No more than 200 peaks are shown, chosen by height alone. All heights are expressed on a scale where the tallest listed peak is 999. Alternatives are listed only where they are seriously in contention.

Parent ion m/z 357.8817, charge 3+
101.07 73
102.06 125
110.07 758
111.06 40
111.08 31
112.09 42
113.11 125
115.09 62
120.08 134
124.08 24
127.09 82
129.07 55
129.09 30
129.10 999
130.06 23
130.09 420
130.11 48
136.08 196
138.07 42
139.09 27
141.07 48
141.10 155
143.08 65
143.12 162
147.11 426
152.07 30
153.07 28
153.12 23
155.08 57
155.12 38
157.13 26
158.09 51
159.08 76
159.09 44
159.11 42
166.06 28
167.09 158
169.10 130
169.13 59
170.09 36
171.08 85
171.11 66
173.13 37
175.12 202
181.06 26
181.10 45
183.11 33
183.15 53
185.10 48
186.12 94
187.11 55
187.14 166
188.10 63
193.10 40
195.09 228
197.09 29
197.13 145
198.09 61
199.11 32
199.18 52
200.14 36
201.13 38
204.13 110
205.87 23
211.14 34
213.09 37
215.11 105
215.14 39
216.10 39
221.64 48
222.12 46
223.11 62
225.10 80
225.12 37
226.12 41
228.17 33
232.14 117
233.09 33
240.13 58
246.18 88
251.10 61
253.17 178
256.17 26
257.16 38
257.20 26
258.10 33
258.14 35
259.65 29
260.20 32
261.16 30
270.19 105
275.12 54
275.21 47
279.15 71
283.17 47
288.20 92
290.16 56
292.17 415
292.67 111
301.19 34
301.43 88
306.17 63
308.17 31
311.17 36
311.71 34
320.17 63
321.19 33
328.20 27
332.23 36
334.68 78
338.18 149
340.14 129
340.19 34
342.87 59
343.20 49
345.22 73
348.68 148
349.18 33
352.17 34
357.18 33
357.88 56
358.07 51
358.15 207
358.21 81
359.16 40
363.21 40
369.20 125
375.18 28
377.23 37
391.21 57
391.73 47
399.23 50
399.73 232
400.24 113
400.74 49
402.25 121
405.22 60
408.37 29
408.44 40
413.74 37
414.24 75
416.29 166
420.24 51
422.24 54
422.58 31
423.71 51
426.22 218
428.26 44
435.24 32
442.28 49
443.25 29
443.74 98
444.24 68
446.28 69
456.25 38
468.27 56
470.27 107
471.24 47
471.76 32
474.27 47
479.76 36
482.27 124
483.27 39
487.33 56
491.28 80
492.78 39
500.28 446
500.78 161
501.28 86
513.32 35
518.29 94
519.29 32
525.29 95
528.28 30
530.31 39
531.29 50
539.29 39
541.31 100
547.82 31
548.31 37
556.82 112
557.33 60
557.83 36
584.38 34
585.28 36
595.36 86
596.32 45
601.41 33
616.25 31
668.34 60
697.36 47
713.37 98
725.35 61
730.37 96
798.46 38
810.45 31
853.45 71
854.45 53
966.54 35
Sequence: HGYIK[Carbamidomethyl]GIVK (90%)
Elemental formula: C50H82N14O12
Monoisotopic mass: 1070.6237 Da
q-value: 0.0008
Protein: Large ribosomal subunit protein uL2 (RPL8, A0A3Q2I3Z7)
Taxon: Equus caballus
Measured neutral mass: 1070.623 Da
Annotation: 129.10 (y1-H2O), 110.07 (immonium H), 147.11 (y1), 130.09 (y1-NH3), 195.09 (b2), 136.08 (immonium Y), 416.29 (y4), 167.09 (a2), 348.68 (b6-NH3++), 340.14 (b3-H2O), 713.37 (b6), 246.18 (y2), 320.17 (b5-NH3++), 405.22 (b7-NH3++), 357.88 (precursor+++), 130.11 (y1-H2O isotope), 471.24 (b4), 584.38 (y5-NH3), 601.41 (y5), 228.17 (y2-H2O), 519.29 (int(GYIK[Carbamidomethyl])), 111.08 (immonium H isotope)

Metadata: Organism: Equus caballus. The study examines how the proteome and transcriptome of the equine embryo change during maternal recognition of pregnancy. Embryos were collected by uterine flushing from mares on days 10 to 13 after ovulation, and proteins were compared mainly between small (≤5 mm) and large (≥7 mm) embryos. Recorded for this sample: material: embryo (conceptus). Proteolysis was carried out with trypsin. The mass spectrometer used was Q Exactive HF, with HCD as the fragmentation method.